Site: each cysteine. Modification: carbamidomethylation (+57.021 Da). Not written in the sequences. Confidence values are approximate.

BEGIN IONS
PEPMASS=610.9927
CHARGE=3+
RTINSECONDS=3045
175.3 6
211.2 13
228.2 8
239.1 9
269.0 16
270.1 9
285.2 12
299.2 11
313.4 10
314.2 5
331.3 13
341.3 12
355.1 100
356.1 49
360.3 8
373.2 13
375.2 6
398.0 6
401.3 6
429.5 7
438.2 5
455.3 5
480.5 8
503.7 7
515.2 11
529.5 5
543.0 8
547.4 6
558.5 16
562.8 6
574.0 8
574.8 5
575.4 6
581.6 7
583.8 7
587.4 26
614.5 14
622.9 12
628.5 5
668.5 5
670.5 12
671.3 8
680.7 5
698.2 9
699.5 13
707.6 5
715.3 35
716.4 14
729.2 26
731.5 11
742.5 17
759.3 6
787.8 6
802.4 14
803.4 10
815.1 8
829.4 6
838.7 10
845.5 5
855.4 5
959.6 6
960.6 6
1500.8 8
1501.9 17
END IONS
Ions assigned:
y1	175.3
y2	331.3
y4	575.4
y6	759.3
y9³⁺	373.2
y10²⁺	622.9
y11²⁺	680.7
y12²⁺	729.2
y13²⁺	802.4
b2	228.2
b3	375.2
b5	587.4
b6	715.3
b8	959.6
b13	1500.8
y2-H2O	313.4
y5-H2O	670.5
b2-NH3	211.2
b4-NH3	455.3
b7-H2O²⁺	398.0
b6 13C	716.4
Likeliest peptide: ARFPDQPFIALEDRR
ID confidence: 0.99
PTMs: none
Chemical formula: C82H127N25O23
Intensity explained: 33%
Precursor neutral mass: 1829.956 Da
Residues the ladder does not order: A1-R2, P7-F8, A10-L11, E12-D13

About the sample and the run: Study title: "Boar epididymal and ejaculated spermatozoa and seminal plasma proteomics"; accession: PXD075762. The origin of the sample is Sus scrofa domesticus. Sample details: strain: Pietrain; material: epididymal spermatozoa; health: mature fertile; fraction: gel band 14; extract: SDS extraction, SDS-PAGE in-gel tryptic digest. Cleavage enzyme: trypsin. MS/MS on LTQ Orbitrap Velos, fragmentation by CID. Fragment masses are of low resolution, good to about 0.5 m/z.